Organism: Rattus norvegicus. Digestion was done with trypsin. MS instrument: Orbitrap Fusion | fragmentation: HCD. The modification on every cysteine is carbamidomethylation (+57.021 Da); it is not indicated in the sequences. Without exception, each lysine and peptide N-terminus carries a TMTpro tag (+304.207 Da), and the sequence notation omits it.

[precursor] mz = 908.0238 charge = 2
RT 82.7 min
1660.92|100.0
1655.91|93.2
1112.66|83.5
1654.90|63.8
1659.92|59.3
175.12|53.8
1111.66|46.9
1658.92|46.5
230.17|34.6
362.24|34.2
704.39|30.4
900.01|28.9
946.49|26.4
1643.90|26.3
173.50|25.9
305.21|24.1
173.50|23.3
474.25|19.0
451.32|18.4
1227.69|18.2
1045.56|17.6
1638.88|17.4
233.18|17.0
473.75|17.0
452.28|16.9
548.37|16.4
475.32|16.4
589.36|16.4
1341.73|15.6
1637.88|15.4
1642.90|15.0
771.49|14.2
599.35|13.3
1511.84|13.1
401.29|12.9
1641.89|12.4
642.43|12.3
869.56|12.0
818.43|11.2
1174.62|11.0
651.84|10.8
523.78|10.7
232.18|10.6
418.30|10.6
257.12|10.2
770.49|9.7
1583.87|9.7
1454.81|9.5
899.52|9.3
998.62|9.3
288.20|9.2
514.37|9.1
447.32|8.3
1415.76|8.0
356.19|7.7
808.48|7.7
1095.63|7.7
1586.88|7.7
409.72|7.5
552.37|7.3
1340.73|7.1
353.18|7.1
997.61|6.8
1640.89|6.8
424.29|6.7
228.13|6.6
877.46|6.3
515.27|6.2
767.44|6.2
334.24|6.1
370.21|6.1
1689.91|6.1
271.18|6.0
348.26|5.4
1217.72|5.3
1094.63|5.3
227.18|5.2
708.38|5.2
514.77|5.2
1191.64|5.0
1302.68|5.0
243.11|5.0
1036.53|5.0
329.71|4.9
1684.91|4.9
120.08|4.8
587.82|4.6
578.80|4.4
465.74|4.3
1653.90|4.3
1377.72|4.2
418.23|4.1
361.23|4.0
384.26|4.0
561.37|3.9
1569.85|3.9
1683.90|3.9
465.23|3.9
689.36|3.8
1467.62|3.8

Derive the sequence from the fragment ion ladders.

The precursor appears at m/z 908.0238 with charge 2+; its neutral mass is 1814.033 Da.

y ladder (C-terminus first), start = water + proton (19.018):
y1 175.12: +156.10 = R
y2 288.20: +113.08 = L/I
y3 401.29: +113.09 = L/I
y4 514.37: +113.08 = L/I
y5 642.43: +128.06 = Q
y6 770.49: +128.06 = Q
y7 869.56: +99.07 = V
y8 997.61: +128.05 = Q
y9 1111.66: +114.05 = N
y11 1340.73: +229.07 = a gap (could be D + N, in either order)
Going from the last y ion to the whole peptide (MH+): 474.31 = a gap (could be A + V, or G + L/I, after taking off the terminal +304.21, in either order)

Reading from the N-terminal end, the b series starts at a proton (1.007):
b1 362.24: +361.23 = G with the terminal +304.21
b2 475.32: +113.08 = L/I
b3 589.36: +114.04 = N
b4 704.39: +115.03 = D
b5 818.43: +114.04 = N
b6 946.49: +128.06 = Q
b7 1045.56: +99.07 = V

Matched to GLNDNQVQQLLLR, 1814.033 Da calc. The mass differences alone cannot distinguish L from I.

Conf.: 0.99
Annotated peaks: 175.12: y1; 271.18: y2-NH3; 288.20: y2; 305.21: intact tag; 334.24: a1; 356.19: int. QVQ; 362.24: b1; 370.21: int. QQL; 384.26: y3-NH3; 401.29: y3; 447.32: a2; 475.32: b2; 514.37: y4; 561.37: a3; 589.36: b3; 642.43: y5; 704.39: b4; 770.49: y6; 818.43: b5; 869.56: y7; 946.49: b6; 997.61: y8; 1045.56: b7; 1094.63: y9-NH3; 1111.66: y9; 1340.73: y11